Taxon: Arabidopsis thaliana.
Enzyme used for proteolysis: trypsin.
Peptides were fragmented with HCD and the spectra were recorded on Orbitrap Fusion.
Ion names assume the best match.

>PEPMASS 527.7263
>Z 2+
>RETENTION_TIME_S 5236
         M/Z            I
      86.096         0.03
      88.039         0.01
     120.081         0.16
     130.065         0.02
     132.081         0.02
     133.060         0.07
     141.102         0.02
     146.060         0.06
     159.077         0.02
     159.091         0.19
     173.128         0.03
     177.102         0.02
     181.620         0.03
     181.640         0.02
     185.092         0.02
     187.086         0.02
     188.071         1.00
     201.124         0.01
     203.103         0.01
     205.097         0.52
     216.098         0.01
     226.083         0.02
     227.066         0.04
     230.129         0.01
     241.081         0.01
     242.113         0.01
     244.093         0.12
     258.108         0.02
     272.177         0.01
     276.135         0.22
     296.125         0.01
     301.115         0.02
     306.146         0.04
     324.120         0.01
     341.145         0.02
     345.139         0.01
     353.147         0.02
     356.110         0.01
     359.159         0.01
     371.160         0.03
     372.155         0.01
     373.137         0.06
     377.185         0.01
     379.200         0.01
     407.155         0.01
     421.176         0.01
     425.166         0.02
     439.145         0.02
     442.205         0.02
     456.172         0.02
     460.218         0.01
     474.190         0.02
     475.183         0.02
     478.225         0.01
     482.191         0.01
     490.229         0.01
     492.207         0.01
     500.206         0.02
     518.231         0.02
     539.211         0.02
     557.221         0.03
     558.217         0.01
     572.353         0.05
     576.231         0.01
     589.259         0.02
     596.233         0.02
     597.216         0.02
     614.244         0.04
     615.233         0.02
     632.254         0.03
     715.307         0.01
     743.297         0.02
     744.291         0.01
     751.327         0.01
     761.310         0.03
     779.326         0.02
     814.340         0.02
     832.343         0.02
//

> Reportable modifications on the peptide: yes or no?
Negative.

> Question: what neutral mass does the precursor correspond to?
Subtract 1.00728 from the m/z and multiply the result by 2: 1053.438 Da.

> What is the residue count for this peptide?
Residues: 9.

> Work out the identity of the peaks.
y1 +W 205.097
y2 +A 276.135
b2 +DQ 244.093
b3 +E 373.137
b4 +T 474.190
b6 +TG 632.254
b7 +F 779.326
y1-H2O 187.086
b2-H2O 226.083
b2-NH3 227.066
b3-NH3 356.110
b4-H2O 456.172
b5-H2O 557.221
b6-H2O 614.244
b6-NH3 615.233
b7-H2O 761.310
b8-H2O 832.343
a1 88.039
a2 216.098
a3 345.139
a7 751.327
internal-TG 159.077
internal-TT-H2O 185.092
internal-TT 203.103
internal-QE 258.108
internal-TGF 306.146
internal-QET-H2O 341.145
internal-QET 359.159
internal-TGFA 377.185
imm(F) 120.081
imm(W) 159.091

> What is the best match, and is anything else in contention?
DQETTGFAW
Match probability: 99%
Not ruled out: none